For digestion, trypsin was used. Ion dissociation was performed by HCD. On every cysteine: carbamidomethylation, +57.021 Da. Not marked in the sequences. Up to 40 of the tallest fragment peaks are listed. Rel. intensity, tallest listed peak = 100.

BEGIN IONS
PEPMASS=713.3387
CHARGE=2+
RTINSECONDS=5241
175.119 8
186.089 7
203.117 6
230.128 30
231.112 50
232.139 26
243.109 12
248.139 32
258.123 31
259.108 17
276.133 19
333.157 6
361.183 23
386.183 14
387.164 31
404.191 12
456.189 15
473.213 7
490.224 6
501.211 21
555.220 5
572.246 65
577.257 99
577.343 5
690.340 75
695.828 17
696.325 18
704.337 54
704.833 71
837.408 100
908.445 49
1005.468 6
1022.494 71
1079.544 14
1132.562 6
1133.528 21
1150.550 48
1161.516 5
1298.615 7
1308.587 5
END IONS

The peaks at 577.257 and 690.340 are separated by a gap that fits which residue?
Here the gap is 113.083, a match for leucine or isoleucine (L/I) with its residue mass of 113.084.

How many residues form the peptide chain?
12 amino acid residues.

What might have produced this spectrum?
QFQNAFISEEGR [99%]

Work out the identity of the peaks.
{"y1": 175.119, "y2": 232.139, "QN internal": 243.109, "a2": 248.139, "b2-H2O": 258.123, "b2-NH3": 259.108, "b2": 276.133, "NAF internal": 333.157, "y3": 361.183, "b3-H2O": 386.183, "b3-NH3": 387.164, "b3": 404.191, "y4": 490.224, "b4-NH3": 501.211, "b5-NH3": 572.246, "y5": 577.257, "y6": 690.340, "precursor-H2O^2": 704.337, "precursor-NH3^2": 704.833, "y7": 837.408, "y8": 908.445, "y9-NH3": 1005.468, "y9": 1022.494, "y10-NH3": 1133.528, "y10": 1150.550}

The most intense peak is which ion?
m/z 837.408: y7, the last 7 residues (FISEEGR), charge 1+.

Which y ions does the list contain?
y1, y2, y3, y4, y5, y6, y7, y8, y9 and y10.

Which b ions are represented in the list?
b2 and b3.